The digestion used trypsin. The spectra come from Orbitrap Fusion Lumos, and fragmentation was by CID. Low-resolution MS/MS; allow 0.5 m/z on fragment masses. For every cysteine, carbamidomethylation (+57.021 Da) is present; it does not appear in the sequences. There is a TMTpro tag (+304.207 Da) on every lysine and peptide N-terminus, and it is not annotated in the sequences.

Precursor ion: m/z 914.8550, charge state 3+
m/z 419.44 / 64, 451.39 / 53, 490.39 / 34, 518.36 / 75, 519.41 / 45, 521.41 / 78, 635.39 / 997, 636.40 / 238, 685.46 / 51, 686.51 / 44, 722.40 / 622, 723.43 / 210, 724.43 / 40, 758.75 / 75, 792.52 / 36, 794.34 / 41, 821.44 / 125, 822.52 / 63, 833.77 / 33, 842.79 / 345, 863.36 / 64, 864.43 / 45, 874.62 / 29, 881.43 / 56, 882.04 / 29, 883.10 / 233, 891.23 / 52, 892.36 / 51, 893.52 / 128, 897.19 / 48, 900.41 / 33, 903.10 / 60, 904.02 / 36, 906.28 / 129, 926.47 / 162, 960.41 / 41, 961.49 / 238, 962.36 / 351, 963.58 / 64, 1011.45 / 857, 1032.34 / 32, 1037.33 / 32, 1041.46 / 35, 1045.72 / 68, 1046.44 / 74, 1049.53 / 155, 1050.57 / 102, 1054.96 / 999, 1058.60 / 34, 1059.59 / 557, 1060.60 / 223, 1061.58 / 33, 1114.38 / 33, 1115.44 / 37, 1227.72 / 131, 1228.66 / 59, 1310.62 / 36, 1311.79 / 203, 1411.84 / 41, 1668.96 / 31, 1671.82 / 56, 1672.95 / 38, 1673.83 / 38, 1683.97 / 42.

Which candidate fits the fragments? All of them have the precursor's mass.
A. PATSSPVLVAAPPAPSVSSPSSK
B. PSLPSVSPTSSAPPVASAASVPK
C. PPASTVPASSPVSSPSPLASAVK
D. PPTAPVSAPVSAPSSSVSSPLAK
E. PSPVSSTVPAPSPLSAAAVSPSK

PSPVSSTVPAPSPLSAAAVSPSK, listed as E.

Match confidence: 99%
Fragment ions: 451.39 [y1] | 635.39 [y3] | 636.40 [y3 13C] | 685.46 [b4] | 722.40 [y4] | 723.43 [y4 13C] | 821.44 [y5] | 822.52 [y5 13C] | 842.79 [y15++] | 881.43 [b16-H2O++] | 883.10 [y16-H2O++] | 926.47 [b17++] | 960.41 [b7] | 961.49 [b18++] | 1011.45 [b19++] | 1045.72 [b20-H2O++] | 1054.96 [b20++] | 1059.59 [b8] | 1060.60 [b8 13C] | 1227.72 [b10] | 1228.66 [b10 13C] | 1411.84 [b12] | 1683.97 [y15]